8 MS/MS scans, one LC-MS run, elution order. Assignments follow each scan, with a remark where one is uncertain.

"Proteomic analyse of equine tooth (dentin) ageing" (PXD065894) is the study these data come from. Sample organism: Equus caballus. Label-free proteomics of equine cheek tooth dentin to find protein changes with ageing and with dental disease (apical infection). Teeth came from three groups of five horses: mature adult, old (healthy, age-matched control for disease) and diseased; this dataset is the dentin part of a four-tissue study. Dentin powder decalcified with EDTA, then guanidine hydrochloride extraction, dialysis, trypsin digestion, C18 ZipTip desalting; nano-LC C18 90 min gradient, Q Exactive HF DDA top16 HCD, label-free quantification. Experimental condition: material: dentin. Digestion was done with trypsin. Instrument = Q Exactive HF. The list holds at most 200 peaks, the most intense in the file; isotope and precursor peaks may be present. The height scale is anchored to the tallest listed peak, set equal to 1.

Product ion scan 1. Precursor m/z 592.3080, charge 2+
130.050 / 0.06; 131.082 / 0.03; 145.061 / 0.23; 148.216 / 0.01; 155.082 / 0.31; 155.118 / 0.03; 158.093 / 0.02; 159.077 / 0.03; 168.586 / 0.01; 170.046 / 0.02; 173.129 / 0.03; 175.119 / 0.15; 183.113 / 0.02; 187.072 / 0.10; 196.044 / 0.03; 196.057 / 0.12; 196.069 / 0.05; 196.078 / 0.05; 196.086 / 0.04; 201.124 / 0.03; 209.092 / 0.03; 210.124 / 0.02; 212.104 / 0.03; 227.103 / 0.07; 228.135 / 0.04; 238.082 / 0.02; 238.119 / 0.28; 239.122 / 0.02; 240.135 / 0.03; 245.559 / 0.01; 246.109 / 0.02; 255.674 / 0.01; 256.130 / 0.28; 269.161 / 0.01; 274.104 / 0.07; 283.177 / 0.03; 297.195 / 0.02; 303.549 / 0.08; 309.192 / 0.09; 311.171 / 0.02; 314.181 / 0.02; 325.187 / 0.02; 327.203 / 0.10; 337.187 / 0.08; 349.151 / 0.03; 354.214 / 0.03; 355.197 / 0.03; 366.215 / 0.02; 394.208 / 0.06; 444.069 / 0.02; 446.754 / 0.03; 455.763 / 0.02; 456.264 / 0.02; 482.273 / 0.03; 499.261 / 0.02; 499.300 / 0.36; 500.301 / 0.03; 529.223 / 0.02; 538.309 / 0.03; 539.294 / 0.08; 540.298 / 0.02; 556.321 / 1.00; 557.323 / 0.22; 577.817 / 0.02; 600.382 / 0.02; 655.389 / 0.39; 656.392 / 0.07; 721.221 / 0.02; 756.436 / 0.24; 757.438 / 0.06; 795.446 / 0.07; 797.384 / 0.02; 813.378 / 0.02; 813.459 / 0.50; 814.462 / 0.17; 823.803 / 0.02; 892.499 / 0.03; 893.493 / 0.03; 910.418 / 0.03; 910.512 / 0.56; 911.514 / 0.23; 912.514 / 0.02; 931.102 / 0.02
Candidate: SGQ(deam)PGTVGPAGVR (firm)
Chemical formula: C49H82N16O18
Protein's organism: Equus caballus
Peak assignments:
131.082  int. GT-CO
145.061  b2
155.082  int. PG
158.093  y1-NH3
159.077  int. GT
173.129  int. TV-CO
175.119  y1
183.113  int. TV-H2O
187.072  int. GQ(deam)
201.124  int. TV
227.103  int. Q(deam)P
228.135  int. AGV
238.119  int. PGT-H2O
239.122  int. PGT-H2O iso1
246.109  a3
256.130  int. PGT
274.104  b3
314.181  y3-NH3
325.187  int. VGPA
355.197  int. PGTV
446.754  y10-H2O++
455.763  y10++
456.264  y10++ iso1
482.273  y5-NH3
499.300  y5
500.301  y5 iso1
529.223  b6
539.294  y6-NH3
540.298  y6-NH3 iso1
556.321  y6
557.323  y6 iso1
655.389  y7
656.392  y7 iso1
756.436  y8
757.438  y8 iso1
795.446  y9-H2O
813.459  y9
814.462  y9 iso1
892.499  y10-H2O
910.512  y10
911.514  y10 iso1
912.514  y10 iso2

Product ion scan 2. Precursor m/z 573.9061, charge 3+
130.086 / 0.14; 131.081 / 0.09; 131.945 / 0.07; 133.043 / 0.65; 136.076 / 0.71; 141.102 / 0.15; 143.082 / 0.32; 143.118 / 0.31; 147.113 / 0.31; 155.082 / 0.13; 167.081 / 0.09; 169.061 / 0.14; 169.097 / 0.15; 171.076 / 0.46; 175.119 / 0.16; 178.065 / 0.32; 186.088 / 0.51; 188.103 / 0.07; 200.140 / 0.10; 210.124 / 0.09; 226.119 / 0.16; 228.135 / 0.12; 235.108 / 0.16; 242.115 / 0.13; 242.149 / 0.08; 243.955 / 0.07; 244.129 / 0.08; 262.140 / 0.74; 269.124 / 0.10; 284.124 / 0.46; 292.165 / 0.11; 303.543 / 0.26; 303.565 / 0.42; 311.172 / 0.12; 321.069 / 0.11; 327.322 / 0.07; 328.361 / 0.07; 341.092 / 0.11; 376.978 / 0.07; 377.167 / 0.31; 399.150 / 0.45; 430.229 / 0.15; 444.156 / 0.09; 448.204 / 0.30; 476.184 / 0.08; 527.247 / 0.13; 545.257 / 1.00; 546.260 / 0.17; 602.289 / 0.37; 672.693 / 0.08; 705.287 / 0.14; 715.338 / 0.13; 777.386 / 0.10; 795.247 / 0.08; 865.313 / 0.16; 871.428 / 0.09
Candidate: YKADFTEC(cam)C(cam)PADDK (firm)
Chemical formula: C72H106N18O27S2
Protein's organism: Equus caballus
Peak assignments:
130.086  y1-NH3
133.043  immonium C(cam)
136.076  immonium Y
147.113  y1
244.129  y2-H2O
262.140  y2
284.124  int. PAD
292.165  b2
377.167  y3
399.150  int. PADD
444.156  int. C(cam)PAD
448.204  y4
527.247  y5-H2O
545.257  y5
546.260  y5 iso1
705.287  y6
865.313  y7

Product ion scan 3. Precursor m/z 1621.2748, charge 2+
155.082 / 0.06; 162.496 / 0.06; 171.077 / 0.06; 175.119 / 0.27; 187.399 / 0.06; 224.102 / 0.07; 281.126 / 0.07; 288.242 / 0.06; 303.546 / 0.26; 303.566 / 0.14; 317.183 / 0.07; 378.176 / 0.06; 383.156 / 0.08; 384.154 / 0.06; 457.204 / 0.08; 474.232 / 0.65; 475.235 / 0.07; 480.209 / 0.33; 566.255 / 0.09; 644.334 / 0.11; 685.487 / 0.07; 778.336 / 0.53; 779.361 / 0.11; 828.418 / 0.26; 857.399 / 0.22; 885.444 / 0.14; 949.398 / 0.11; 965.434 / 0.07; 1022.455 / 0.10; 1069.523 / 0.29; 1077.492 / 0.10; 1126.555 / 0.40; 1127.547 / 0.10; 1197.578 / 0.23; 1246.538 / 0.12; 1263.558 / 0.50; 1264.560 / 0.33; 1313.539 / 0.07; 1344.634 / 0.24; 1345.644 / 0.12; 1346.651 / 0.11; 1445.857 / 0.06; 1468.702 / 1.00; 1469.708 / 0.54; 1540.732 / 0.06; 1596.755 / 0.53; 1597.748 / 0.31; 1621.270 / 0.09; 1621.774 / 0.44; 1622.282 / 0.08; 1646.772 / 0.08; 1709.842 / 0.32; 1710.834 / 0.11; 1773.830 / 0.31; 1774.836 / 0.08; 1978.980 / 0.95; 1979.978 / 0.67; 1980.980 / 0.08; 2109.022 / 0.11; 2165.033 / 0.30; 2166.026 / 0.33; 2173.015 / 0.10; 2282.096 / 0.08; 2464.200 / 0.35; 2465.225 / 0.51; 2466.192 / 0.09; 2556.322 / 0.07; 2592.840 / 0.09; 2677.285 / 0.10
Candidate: GPSGPP(ox)GPDGNKGEP(ox)GVLGAP(ox)GTAGPSGPSGLP(ox)GER (tentative)
Peak assignments:
155.082  b2
171.077  int. P(ox)G
175.119  y1
224.102  b3-H2O
281.126  b4-H2O
378.176  b5-H2O
383.156  int. P(ox)GPD
384.154  int. PDGN
457.204  y4-NH3
474.232  y4
475.235  y4 iso1
480.209  int. PP(ox)GPD
566.255  b7
644.334  y6
778.336  b9
828.418  y8
885.444  y9
949.398  b11
1069.523  y11
1077.492  b12
1126.555  y12
1197.578  y13
1246.538  b14-NH3
1263.558  b14
1264.560  b14 iso1
1468.702  y16
1469.708  y16 iso1
1596.755  y18
1597.748  y18 iso1
1621.270  precursor++
1709.842  y19
1710.834  y19 iso1
1773.830  b20
1774.836  b20 iso1
1978.980  y22
1979.978  y22 iso1
1980.980  y22 iso2
2165.033  y24
2166.026  y24 iso1
2173.015  b25
2464.200  y27

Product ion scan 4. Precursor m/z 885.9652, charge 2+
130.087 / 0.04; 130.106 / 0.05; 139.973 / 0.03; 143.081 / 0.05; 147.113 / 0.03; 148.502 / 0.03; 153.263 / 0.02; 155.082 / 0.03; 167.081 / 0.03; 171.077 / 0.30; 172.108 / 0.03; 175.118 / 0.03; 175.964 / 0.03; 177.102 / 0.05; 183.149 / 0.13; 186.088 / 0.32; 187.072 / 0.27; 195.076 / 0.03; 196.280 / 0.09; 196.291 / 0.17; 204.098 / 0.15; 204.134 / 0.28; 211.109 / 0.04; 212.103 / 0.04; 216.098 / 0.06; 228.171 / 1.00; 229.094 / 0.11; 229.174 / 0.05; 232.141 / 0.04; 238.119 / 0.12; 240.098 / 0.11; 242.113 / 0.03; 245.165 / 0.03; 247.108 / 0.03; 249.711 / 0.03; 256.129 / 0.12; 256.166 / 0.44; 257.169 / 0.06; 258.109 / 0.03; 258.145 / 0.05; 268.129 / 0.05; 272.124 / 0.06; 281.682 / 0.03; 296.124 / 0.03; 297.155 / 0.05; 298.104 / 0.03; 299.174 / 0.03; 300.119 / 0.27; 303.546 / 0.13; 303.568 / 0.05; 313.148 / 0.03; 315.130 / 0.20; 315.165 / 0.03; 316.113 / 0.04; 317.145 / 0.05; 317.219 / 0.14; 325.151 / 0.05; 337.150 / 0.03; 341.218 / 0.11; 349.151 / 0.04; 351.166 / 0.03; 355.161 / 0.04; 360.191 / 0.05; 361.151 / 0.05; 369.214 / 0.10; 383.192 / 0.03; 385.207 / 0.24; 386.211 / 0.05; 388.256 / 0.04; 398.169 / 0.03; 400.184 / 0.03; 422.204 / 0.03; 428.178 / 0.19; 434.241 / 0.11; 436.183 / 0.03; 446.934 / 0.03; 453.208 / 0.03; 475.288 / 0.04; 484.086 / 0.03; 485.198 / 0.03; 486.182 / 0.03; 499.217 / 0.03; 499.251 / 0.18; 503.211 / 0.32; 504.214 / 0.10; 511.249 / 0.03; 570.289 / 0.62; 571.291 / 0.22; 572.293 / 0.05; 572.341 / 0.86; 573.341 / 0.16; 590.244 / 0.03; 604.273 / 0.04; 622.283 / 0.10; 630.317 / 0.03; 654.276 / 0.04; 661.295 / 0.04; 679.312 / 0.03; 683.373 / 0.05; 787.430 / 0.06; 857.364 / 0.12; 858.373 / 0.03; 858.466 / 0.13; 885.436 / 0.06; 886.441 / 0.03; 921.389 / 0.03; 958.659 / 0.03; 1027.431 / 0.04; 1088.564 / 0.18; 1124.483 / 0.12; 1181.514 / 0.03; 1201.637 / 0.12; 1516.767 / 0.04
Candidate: (cam)-VVENALTEASQPSAIGK (fair)
Peak assignments:
130.087  y1-NH3
147.113  y1
186.088  int. NA
204.134  y2
216.098  int. SQ
228.171  a2
229.174  a2 iso1
238.119  int. PSA-H2O
256.129  int. PSA
256.166  b2
257.169  b2 iso1
299.174  int. NAL
313.148  int. SQP
315.130  int. ENA
317.219  y3
369.214  int. PSAI
385.207  b3
386.211  b3 iso1
388.256  y4
400.184  int. SQPS
475.288  y5
499.251  b4
570.289  b5
571.291  b5 iso1
572.293  b5 iso2
572.341  y6
573.341  y6 iso1
683.373  b6
787.430  y8
858.466  y9
1088.564  y11
1201.637  y12

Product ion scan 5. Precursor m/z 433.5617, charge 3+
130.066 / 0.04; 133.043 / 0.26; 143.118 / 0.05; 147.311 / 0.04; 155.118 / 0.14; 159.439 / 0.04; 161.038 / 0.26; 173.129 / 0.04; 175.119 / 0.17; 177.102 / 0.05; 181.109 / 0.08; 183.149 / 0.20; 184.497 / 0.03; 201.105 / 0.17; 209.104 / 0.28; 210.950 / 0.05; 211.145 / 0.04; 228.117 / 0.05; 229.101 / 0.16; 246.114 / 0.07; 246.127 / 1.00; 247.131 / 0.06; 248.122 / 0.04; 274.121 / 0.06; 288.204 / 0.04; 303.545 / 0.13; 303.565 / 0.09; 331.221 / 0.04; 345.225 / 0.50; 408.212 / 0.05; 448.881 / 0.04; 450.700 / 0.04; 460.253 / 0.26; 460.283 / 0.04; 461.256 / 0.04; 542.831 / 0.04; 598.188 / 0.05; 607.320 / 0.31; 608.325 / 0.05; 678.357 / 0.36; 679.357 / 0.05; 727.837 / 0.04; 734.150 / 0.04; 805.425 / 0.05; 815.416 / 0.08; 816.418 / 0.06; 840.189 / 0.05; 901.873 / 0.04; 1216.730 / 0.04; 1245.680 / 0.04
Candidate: C(cam)IPIHAFN(deam)GLR (firm)
Chemical formula: C58H91N17O15S
Protein's organism: Equus caballus
Peak assignments:
133.043  a1
175.119  y1
181.109  int. HA-CO
183.149  int. IP-CO
209.104  int. HA
211.145  int. IP
246.127  a2
247.131  a2 iso1
274.121  b2
288.204  y2
345.225  y3
408.212  y7++
460.253  y4
461.256  y4 iso1
607.320  y5
608.325  y5 iso1
678.357  y6
679.357  y6 iso1
815.416  y7
816.418  y7 iso1

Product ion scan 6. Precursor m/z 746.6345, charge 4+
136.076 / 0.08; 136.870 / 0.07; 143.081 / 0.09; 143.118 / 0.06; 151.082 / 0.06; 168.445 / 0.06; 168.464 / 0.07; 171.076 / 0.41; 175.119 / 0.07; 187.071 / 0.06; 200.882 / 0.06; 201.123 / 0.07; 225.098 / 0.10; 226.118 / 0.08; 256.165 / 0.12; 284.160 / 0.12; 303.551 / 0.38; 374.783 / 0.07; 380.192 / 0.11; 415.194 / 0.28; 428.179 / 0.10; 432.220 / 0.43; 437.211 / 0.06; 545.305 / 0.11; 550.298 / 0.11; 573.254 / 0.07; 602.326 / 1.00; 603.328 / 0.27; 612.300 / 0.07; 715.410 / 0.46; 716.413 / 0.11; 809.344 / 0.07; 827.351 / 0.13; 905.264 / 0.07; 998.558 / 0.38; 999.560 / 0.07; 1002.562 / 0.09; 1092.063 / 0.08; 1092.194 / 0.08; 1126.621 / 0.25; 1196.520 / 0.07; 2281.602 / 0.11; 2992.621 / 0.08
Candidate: GPSGEP(ox)GTAGPP(ox)GTPGPQGLLGAP(ox)GILGLP(ox)GSR (speculative); else GPSGEP(ox)GTAGPPGTP(ox)GPQGLLGAP(ox)GILGLP(ox)GSR (speculative)
The doubt is over which residue is modified.
Peak assignments for the leading candidate:
143.081  int. P(ox)G-CO
171.076  int. P(ox)G
175.119  y1
187.071  int. GE
226.118  int. PQ
284.160  int. P(ox)GI
380.192  int. PGPQ
415.194  y4-NH3
428.179  b5
432.220  y4
437.211  int. PGPQG
545.305  y5
550.298  int. PGPQGL
602.326  y6
603.328  y6 iso1
715.410  y7
716.413  y7 iso1
809.344  b10-H2O
827.351  b10
998.558  y10
999.560  y10 iso1
1126.621  y12

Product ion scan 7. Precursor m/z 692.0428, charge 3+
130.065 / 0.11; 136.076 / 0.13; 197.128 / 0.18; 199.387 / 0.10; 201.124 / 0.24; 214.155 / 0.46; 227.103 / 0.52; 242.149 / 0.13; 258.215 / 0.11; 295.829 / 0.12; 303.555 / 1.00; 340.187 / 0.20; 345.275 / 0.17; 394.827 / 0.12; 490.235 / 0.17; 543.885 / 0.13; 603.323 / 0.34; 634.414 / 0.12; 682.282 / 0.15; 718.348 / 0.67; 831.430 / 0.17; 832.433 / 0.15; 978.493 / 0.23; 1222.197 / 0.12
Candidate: QLPELPTTLTFIDISNNR picked at isotope +2 (good)
Chemical formula: C92H150N24O30
Protein's organism: Equus caballus
Peak assignments:
214.155  a2
242.149  b2
340.187  int. LPE
490.235  y4
603.323  y5
718.348  y6
831.430  y7
832.433  y7 iso1
978.493  y8

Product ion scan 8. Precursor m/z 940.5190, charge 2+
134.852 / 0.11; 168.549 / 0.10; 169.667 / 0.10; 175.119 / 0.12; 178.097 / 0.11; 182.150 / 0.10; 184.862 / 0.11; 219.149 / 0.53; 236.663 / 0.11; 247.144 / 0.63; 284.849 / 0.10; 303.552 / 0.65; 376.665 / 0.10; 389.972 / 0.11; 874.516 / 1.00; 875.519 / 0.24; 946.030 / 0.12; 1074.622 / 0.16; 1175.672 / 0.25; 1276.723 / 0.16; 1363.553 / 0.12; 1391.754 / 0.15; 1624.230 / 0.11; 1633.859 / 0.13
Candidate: FVLEDTTSLPLFVGSVR (good)
Chemical formula: C87H138N20O26
Protein's organism: Equus caballus
Peak assignments:
175.119  y1
219.149  a2
247.144  b2
874.516  y8
875.519  y8 iso1
1074.622  y10
1175.672  y11
1276.723  y12
1391.754  y13
1633.859  y15